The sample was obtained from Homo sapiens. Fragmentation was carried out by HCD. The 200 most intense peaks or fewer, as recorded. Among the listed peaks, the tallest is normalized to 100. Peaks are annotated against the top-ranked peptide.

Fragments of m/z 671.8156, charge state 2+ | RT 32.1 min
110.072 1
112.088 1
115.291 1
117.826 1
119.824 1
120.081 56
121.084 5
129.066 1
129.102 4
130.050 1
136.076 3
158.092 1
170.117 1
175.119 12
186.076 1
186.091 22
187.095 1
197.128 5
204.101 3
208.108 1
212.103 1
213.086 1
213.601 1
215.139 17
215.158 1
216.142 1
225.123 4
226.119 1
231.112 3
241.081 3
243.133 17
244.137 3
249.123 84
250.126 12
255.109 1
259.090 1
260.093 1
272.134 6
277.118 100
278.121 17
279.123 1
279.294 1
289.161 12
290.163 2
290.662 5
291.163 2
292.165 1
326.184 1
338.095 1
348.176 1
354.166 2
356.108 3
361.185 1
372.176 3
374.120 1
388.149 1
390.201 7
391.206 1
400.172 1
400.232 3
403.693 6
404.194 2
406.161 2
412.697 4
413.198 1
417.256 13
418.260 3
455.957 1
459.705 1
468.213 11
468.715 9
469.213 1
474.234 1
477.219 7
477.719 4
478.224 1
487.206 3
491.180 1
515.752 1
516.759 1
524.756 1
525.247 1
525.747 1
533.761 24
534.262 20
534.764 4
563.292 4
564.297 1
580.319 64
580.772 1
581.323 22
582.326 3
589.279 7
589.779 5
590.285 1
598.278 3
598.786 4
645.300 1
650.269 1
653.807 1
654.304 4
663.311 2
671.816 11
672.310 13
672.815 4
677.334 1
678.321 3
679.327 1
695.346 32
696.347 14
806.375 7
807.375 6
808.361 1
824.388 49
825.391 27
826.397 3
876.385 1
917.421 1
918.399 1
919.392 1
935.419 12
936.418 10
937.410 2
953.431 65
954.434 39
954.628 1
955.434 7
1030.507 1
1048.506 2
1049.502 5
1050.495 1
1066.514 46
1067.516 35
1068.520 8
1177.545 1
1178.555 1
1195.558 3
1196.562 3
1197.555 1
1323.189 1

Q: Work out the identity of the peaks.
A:
m/z 175.119: y1 +R
m/z 289.161: y2 +N
m/z 417.256: y3 +K
m/z 580.319: y4 +Y
m/z 695.346: y5 +D
m/z 348.176: y5²⁺
m/z 824.388: y6 +E
m/z 412.697: y6²⁺
m/z 953.431: y7 +E
m/z 477.219: y7²⁺
m/z 1066.514: y8 +I
m/z 533.761: y8²⁺
m/z 1195.558: y9 +E
m/z 598.278: y9²⁺
m/z 277.118: b2 +FE
m/z 390.201: b3 +I
m/z 158.092: y1-NH3
m/z 272.134: y2-NH3
m/z 400.232: y3-NH3
m/z 563.292: y4-NH3
m/z 677.334: y5-H2O
m/z 678.321: y5-NH3
m/z 806.375: y6-H2O
m/z 403.693: y6-H2O²⁺
m/z 935.419: y7-H2O
m/z 468.213: y7-H2O²⁺
m/z 1048.506: y8-H2O
m/z 524.756: y8-H2O²⁺
m/z 525.247: y8-NH3²⁺
m/z 1177.545: y9-H2O
m/z 589.279: y9-H2O²⁺
m/z 249.123: a2
m/z 671.816: precursor²⁺
m/z 215.139: int EI-CO
m/z 225.123: int EI-H2O
m/z 241.081: int EE-H2O
m/z 243.133: int EI
m/z 259.090: int EE
m/z 292.165: int YK
m/z 354.166: int EIE-H2O
m/z 356.108: int EED-H2O
m/z 372.176: int EIE
m/z 374.120: int EED
m/z 487.206: int IEED
m/z 112.088: immonium R-NH3
m/z 120.081: immonium F
m/z 136.076: immonium Y
m/z 121.084: immonium F+i
m/z 216.142: int EI-CO+i
m/z 244.137: int EI+i
m/z 250.126: a2+i
m/z 278.121: b2+i
m/z 279.123: b2+2i
m/z 290.163: y2+i
m/z 391.206: b3+i
m/z 404.194: y6-H2O²⁺+i
m/z 413.198: y6²⁺+i
m/z 418.260: y3+i
m/z 468.715: y7-H2O²⁺+i
m/z 469.213: y7-H2O²⁺+2i
m/z 477.719: y7²⁺+i
m/z 478.224: y7²⁺+2i
m/z 525.747: y8-NH3²⁺+i
m/z 534.262: y8²⁺+i
m/z 534.764: y8²⁺+2i
m/z 564.297: y4-NH3+i
m/z 581.323: y4+i
m/z 582.326: y4+2i
m/z 589.779: y9-H2O²⁺+i
m/z 590.285: y9-H2O²⁺+2i
m/z 679.327: y5-NH3+i
m/z 696.347: y5+i
m/z 807.375: y6-H2O+i
m/z 825.391: y6+i
m/z 826.397: y6+2i
m/z 936.418: y7-H2O+i
m/z 954.434: y7+i
m/z 955.434: y7+2i
m/z 1067.516: y8+i
m/z 1068.520: y8+2i
m/z 1178.555: y9-H2O+i
m/z 1196.562: y9+i
m/z 1197.555: y9+2i

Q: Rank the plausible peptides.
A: FEIEEDYKNR [99%]

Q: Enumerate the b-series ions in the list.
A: b2 and b3.

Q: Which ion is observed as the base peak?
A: The identity of the m/z 277.118 peak is b2: the first 2 residues (FE), charge 1+.

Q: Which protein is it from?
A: Caspase recruitment domain-containing protein 8 (CARD8, Q9Y2G2), residues 150 to 159.

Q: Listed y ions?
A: y1, y2, y3, y4, y5, y6, y7, y8 and y9.